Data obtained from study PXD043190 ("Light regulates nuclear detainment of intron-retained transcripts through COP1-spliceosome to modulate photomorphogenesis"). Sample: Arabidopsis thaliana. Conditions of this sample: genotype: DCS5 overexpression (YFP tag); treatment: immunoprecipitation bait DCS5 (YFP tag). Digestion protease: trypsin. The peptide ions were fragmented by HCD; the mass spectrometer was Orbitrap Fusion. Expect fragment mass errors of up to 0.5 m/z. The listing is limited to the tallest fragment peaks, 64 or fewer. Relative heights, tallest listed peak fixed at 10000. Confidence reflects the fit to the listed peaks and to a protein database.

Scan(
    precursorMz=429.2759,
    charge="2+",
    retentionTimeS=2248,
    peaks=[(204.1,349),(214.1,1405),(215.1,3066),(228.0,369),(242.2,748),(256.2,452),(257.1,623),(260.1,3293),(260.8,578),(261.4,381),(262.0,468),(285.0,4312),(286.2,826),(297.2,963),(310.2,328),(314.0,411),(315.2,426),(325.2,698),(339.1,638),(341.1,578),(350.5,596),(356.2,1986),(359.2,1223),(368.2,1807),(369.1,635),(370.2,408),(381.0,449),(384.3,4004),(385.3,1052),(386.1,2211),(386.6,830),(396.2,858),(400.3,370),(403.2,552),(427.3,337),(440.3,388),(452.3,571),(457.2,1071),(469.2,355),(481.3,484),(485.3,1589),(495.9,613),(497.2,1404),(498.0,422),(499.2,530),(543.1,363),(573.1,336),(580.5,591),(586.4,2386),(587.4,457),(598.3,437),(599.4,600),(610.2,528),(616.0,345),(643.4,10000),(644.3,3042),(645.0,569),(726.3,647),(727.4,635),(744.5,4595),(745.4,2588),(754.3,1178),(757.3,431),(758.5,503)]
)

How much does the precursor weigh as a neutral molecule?
856.537 Da, the result of (m/z minus 1.00728) times 2.

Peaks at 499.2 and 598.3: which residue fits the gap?
Gap 99.1: valine (V), residue mass 99.1.

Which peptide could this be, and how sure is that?
LTGGVAVIK
Probability: 95%

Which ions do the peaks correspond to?
260.1 (y2), 359.2 (y3), 586.4 (y6), 643.4 (y7), 744.5 (y8), 215.1 (b2), 499.2 (b6), 598.3 (b7), 242.2 (y2-H2O), 481.3 (b6-H2O), 587.4 (y6+i), 644.3 (y7+i), 745.4 (y8+i)

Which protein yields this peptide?
Chaperonin 60 subunit alpha 2, chloroplastic (CPN60A2, Q56XV8), residues 403 to 411; the same sequence is also encoded elsewhere (other genes: 2).

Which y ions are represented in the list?
y2, y3, y6, y7 and y8.